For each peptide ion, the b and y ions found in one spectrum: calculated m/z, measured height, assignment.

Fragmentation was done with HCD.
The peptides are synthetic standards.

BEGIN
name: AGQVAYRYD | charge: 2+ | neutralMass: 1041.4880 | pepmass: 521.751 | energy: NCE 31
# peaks
971.458  120 y8,
914.437  70 y7,
786.378  940 y6,
746.394  70 b7,
687.310  1000 y5,
616.273  170 y4,
356.193  80 b4,
297.108  100 y2,
257.124  510 b3,
129.066  230 b2
END

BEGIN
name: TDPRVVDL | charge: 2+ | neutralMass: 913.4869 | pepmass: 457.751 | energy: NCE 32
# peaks
783.400  40 b7,
698.420  1000 y6,
668.373  30 b6,
601.367  30 y5,
569.304  40 b5,
470.236  20 b4,
349.713  50 y6(2+),
247.129  140 y2,
217.082  200 b2,
132.102  150 y1
END

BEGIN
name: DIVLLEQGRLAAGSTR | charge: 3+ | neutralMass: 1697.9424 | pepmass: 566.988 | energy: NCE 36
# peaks
735.923  940 y14(2+),
686.389  1000 y13(2+),
675.378  80 y7,
629.847  870 y12(2+),
573.305  380 y11(2+),
562.294  70 y6,
508.783  250 y10(2+),
491.257  110 y5,
444.754  70 y9(2+),
441.271  60 b4,
420.220  90 y4,
328.187  200 b3,
229.118  440 b2,
175.119  110 y1
END

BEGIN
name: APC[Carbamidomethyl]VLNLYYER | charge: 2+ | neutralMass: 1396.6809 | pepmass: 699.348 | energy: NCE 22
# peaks
1229.598  180 y9,
1223.577  20 b10,
1094.534  10 b9,
1069.568  170 y8,
970.499  380 y7,
931.471  40 b8,
857.415  340 y6,
768.407  80 b7,
743.372  150 y5,
663.829  1000 y10(2+),
655.323  90 b6,
630.288  340 y4,
615.303  300 y9(2+),
541.280  210 b5,
467.225  190 y3,
428.196  330 b4,
329.128  310 b3,
304.162  70 y2,
175.119  90 y1,
169.097  170 b2
END

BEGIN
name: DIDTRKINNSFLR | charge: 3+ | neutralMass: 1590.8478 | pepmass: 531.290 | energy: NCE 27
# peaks
750.389  127 y6,
729.389  155 b6,
682.376  1000 y11(2+),
636.346  563 y5,
624.862  253 y10(2+),
601.294  42 b5,
579.299  42 b10(2+),
574.338  56 y9(2+),
522.303  197 y4,
478.762  28 b8(2+),
435.271  99 y3,
421.740  169 b7(2+),
344.145  56 b3,
288.203  56 y2,
229.118  225 b2,
175.119  183 y1
END

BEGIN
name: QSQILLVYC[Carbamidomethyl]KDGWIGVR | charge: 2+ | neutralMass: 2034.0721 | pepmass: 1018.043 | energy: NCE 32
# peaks
1691.930  41 y14,
1578.846  286 y13,
1465.762  531 y12,
1352.678  714 y11,
1348.693  41 b11,
1253.609  1000 y10,
1090.546  388 y9,
954.014  102 y16(2+),
930.516  163 y8,
910.498  122 y15(2+),
846.469  102 y14(2+),
802.421  163 y7,
789.927  122 y13(2+),
782.477  82 b7,
733.385  82 y12(2+),
687.394  551 y6,
683.409  163 b6,
676.843  41 y11(2+),
627.308  41 y10(2+),
570.325  245 b5,
457.241  326 b4,
444.293  82 y4,
344.156  367 b3,
331.209  143 y3,
216.098  143 b2,
175.119  102 y1
END

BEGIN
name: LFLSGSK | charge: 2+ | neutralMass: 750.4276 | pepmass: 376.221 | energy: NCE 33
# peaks
638.351  580 y6,
491.282  980 y5,
378.198  1000 y4,
291.166  460 y3,
261.160  270 b2,
234.145  310 y2,
147.113  420 y1
END

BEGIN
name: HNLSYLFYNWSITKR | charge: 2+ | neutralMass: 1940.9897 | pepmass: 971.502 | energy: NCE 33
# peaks
1804.938  90 y14,
1690.895  320 y13,
1577.811  370 y12,
1490.779  210 y11,
1327.716  310 y10,
1214.632  520 y9,
1067.563  290 y8,
904.500  200 y7,
875.441  70 b7,
790.457  110 y6,
728.373  150 b6,
615.289  170 b5,
604.378  80 y5,
452.225  140 b4,
404.262  110 y3,
365.193  290 b3,
252.109  1000 b2,
175.119  280 y1
END

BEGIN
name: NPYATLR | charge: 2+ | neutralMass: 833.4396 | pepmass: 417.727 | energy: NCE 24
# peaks
720.404  40 y6,
623.351  340 y5,
460.288  820 y4,
446.203  10 b4,
389.251  400 y3,
375.166  90 b3,
360.706  1000 y6(2+),
312.179  50 y5(2+),
288.203  80 y2,
212.103  80 b2,
175.119  80 y1
END

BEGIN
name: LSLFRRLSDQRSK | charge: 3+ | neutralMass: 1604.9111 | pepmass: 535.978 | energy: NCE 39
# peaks
833.448  33 y7,
746.921  16 y12(2+),
730.410  98 b12(2+),
720.363  33 y6,
686.894  49 b11(2+),
633.331  33 y5,
608.844  66 b10(2+),
544.814  1000 b9(2+),
518.305  590 y4,
495.278  33 y8(2+),
387.243  98 b6(2+),
234.145  82 y2,
201.123  164 b2,
147.113  164 y1
END

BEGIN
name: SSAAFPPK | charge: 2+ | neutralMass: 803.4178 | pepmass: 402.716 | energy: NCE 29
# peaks
717.393  60 y7,
630.361  270 y6,
559.324  140 y5,
488.287  160 y4,
341.218  1000 y3,
317.146  20 b4,
246.108  70 b3,
244.647  10 y4(2+),
244.166  180 y2,
175.071  210 b2,
147.113  80 y1
END

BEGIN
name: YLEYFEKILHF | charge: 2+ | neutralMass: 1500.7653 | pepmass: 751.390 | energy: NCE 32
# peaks
1225.625  410 y9,
1096.583  410 y8,
1086.551  120 b8,
933.519  470 y7,
786.451  200 y6,
669.858  200 y10(2+),
657.408  250 y5,
548.795  250 y8(2+),
529.313  240 y4,
416.229  160 y3,
406.197  530 b3,
303.145  760 y2,
277.155  1000 b2,
166.086  340 y1
END

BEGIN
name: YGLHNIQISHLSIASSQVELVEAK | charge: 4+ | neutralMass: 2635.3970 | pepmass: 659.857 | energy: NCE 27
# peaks
1039.537  44 b19(2+),
1002.547  44 y9,
975.016  44 b18(2+),
939.505  67 b8,
925.481  444 b17(2+),
915.515  89 y8,
861.452  156 b16(2+),
826.421  44 b7,
817.936  378 b15(2+),
787.456  645 y7,
774.420  733 b14(2+),
738.902  333 b13(2+),
731.055  22 b20(3+),
698.362  44 b6,
688.388  1000 y6,
682.359  311 b12(2+),
650.346  67 b18(3+),
638.844  89 b11(2+),
617.323  22 b17(3+),
585.278  22 b5,
582.301  67 b10(2+),
574.637  44 b16(3+),
559.345  400 y5,
545.626  44 b15(3+),
516.616  89 b14(3+),
501.777  22 y9(2+),
471.235  67 b4,
446.261  289 y4,
413.714  22 b7(2+),
394.232  89 y7(2+),
347.193  178 y3,
218.150  178 y2,
147.113  89 y1
END